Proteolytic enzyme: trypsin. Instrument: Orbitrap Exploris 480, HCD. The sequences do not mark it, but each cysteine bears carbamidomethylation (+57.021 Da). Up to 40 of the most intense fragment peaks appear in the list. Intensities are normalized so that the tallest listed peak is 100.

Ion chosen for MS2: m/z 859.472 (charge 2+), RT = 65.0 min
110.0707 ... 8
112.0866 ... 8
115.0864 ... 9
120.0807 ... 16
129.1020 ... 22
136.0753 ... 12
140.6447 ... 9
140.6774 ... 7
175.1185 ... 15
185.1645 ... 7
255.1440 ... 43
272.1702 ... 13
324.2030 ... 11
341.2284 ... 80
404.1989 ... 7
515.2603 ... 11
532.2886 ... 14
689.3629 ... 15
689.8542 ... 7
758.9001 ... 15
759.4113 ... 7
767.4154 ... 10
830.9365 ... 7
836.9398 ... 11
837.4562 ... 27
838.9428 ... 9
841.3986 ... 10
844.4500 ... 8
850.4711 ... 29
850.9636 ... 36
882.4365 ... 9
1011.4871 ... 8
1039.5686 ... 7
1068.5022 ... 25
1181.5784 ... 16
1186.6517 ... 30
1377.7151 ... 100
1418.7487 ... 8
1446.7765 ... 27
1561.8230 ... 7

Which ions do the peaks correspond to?
112.0866 [immonium R-17], 120.0807 [immonium F], 136.0753 [immonium Y], 175.1185 [y1], 255.1440 [y2-17], 272.1702 [y2], 324.2030 [b3-17], 341.2284 [b3], 515.2603 [y4-17], 532.2886 [y4], 689.3629 [y13(2+)], 758.9001 [y14-17(2+)], 767.4154 [y14(2+)], 850.4711 [p-18(2+)], 850.9636 [p-17(2+)], 1011.4871 [y9], 1068.5022 [y10], 1181.5784 [y11], 1186.6517 [b12], 1377.7151 [y13], 1446.7765 [b14]

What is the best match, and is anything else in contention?
* LARPVLGGSSTFPYPR (confidence 99%)

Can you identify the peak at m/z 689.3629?
The identity of the m/z 689.3629 peak is y13(2+): the last 13 residues (PVLGGSSTFPYPR), charge 2+.

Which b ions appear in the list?
b3, b12 and b14.

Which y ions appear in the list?
y1, y2, y4, y9, y10, y11, y13 and y14.

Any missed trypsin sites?
No missed sites.